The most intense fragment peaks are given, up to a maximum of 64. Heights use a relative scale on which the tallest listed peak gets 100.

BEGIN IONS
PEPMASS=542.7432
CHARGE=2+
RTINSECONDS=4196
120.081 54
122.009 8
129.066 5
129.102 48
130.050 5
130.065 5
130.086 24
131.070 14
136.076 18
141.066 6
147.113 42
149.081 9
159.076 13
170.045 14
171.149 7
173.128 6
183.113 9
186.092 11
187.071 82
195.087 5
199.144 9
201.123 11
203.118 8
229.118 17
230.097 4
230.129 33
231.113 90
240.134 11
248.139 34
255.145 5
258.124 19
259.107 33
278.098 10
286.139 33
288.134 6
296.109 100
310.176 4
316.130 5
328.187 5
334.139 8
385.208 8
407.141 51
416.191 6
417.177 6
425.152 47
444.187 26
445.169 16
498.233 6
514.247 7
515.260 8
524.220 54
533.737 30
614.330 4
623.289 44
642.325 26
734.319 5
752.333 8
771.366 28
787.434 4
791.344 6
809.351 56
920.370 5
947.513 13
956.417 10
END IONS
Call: QFGEVVEC(mmts)K
Probability: 99%
Runners-up: none found
Mods: methylthio (MMTS) blocking on C8 | Formula: C46H73N11O15S2 | Error: -1.0 ppm | Explained intensity: 75% | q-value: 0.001 | Order not shown by the fragments: none
Ion assignments: 120.081: Imm-F | 129.102: y1-H2O | 130.086: y1-NH3 | 147.113: y1 | 159.076: int(GE-CO) | 171.149: int(VV-CO) | 187.071: int(GE) | 199.144: int(VV) | 201.123: int(EV-CO) | 229.118: int(EV) | 248.139: a2 | 258.124: b2-H2O | 259.107: b2-NH3 | 278.098: y2-H2O | 286.139: int(GEV) | 296.109: y2 | 310.176: int(EVV-H2O) | 316.130: b3-NH3 | 328.187: int(EVV) | 334.139: int(FGE) | 385.208: int(GEVV) | 407.141: y3-H2O | 425.152: y3 | 444.187: b4-H2O | 445.169: b4-NH3 | 524.220: y4 | 533.737: parent-H2O++ | 623.289: y5 | 642.325: b6-H2O | 734.319: y6-H2O | 752.333: y6 | 771.366: b7-H2O | 791.344: y7-H2O | 809.351: y7 | 920.370: b8-H2O | 956.417: y8

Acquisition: Species sampled: Marchantia polymorpha. The proteins were cleaved with trypsin. Spectra were acquired by HCD fragmentation; the instrument was Orbitrap Exploris 480.